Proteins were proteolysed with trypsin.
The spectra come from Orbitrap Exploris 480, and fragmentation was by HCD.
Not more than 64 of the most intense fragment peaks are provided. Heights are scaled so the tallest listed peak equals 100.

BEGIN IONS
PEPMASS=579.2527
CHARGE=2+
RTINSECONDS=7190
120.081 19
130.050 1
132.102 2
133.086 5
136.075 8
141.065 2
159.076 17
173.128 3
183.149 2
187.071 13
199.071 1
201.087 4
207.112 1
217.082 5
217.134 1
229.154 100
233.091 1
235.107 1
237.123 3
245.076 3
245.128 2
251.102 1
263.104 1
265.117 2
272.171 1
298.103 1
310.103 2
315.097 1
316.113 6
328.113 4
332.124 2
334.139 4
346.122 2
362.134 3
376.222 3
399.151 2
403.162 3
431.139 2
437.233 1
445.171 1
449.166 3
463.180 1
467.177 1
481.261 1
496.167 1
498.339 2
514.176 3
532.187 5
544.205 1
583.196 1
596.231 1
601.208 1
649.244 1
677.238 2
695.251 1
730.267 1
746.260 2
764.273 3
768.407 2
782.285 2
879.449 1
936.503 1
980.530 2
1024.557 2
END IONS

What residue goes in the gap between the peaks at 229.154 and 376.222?
The separation is 147.068, consistent with phenylalanine (F) at residue mass 147.068.

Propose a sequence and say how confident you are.
DAEDTYSFPL
Match probability: 99%

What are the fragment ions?
y(1) +L at 132.102, y(2) +P at 229.154, y(3) +F at 376.222, b(2) +DA at 187.071, b(3) +E at 316.113, b(4) +D at 431.139, b(5) +T at 532.187, b(6) +Y at 695.251, b(7) +S at 782.285, b(3)-H2O at 298.103, b(5)-H2O at 514.176, b(6)-H2O at 677.238, b(7)-H2O at 764.273, a(2) at 159.076, int DT-H2O at 199.071, int AE at 201.087, int SF-CO at 207.112, int DT at 217.082, int FP-CO at 217.134, int YS-H2O at 233.091, int SF at 235.107, int TY-CO at 237.123, int ED at 245.076, int FP at 245.128, int YS at 251.102, int TY at 265.117, int EDT-H2O at 328.113, int EDT at 346.122, int DTYS at 467.177, imm F at 120.081, imm Y at 136.075

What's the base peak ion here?
m/z 229.154, ion y(2), the last 2 residues (PL), charge 1+.